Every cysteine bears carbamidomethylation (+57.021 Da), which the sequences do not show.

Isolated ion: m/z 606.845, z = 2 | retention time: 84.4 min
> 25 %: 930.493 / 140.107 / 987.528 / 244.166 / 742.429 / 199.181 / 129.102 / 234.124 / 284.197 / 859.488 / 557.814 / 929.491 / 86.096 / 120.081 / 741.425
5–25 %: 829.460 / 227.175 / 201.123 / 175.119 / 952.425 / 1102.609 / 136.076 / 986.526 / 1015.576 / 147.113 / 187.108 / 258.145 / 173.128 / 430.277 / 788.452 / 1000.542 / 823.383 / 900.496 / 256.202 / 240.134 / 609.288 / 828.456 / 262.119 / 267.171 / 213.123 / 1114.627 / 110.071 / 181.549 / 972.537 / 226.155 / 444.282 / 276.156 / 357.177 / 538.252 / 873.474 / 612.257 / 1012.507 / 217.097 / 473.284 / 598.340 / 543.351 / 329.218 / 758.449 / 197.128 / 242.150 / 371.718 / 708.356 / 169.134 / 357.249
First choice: VK(prop)GDVDVSLPK
ID confidence: 90%
PTMs: propionylation on K2; Formula: C54H93N13O18; Protein: Neuroblast differentiation-associated protein AHNAK (AHNAK, Q09666); Measured neutral mass: 1211.675 Da
Fragment assignments:
y1 +K: 147.113
y2 +P: 244.166
y3 +L: 357.249
y4 +S: 444.282
y5 +V: 543.351
y9: 929.491
b2 +VK(prop): 284.197
y1-H2O: 129.102
y2-H2O: 226.155
b2-NH3: 267.171
a2: 256.202
Imm-L/I: 86.096

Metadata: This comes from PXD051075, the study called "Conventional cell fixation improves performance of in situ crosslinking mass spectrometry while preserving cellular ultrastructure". Species in the dataset: Escherichia coli and Homo sapiens. Sample details: strain: A549; material: cells; treatment: 4% formaldehyde fixation; dose: 1 mM labeling reagent; time: 30 min labeling; medium: Ham's F-12K with 10% FBS. Protease: trypsin. Acquired on Orbitrap Eclipse with HCD.